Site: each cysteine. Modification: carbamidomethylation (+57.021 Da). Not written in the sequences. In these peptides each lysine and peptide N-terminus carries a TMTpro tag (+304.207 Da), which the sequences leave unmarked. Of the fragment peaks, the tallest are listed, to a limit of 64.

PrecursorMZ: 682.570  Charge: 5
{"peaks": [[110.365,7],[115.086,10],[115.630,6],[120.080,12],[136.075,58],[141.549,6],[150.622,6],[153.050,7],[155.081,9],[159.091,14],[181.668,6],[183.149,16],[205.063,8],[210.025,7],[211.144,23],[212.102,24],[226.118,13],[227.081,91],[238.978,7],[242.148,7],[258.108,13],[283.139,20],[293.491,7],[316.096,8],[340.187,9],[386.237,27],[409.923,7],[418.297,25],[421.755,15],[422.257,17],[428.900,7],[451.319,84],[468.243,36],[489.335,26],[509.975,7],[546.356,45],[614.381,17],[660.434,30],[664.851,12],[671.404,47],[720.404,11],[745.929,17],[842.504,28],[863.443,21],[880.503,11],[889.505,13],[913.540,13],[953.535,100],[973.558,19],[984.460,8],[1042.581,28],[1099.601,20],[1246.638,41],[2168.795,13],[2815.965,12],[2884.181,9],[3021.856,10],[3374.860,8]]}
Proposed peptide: LAGPQAAEGM(+15.99)VASLAGLPLEQMPGGAGYK (probable)
Modifications: oxidation on M10 | Calculated mass: 3407.8078 Da | Intensity explained: 60% | Cleavages seen: 12 of 28 | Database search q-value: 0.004 | Neutral mass: 3407.814 Da
Annotation:
451.319,y1+ +K
614.381,y2+ +Y
671.404,y3+ +G
953.535,y7+
418.297,b1+ +L
489.335,b2+ +A
546.356,b3+ +G
842.504,b6+ +PQA
913.540,b7+ +A
1042.581,b8+ +E
1099.601,b9+ +G
1246.638,b10+ +M(+15.99)
155.081,int GP
183.149,int LP-CO
205.063,int GM(+15.99)
211.144,int LP
212.102,int PGG
226.118,int PQ
242.148,int LAG
258.108,int EQ
283.139,int GPQ
340.187,int PLE
468.243,int PLEQ
136.075,Y immonium

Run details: Protease for the digest: trypsin. Measurements were performed with Orbitrap Exploris 480 as the instrument. Processing: isotope clusters collapsed and converted to charge 1; other peaks left as measured.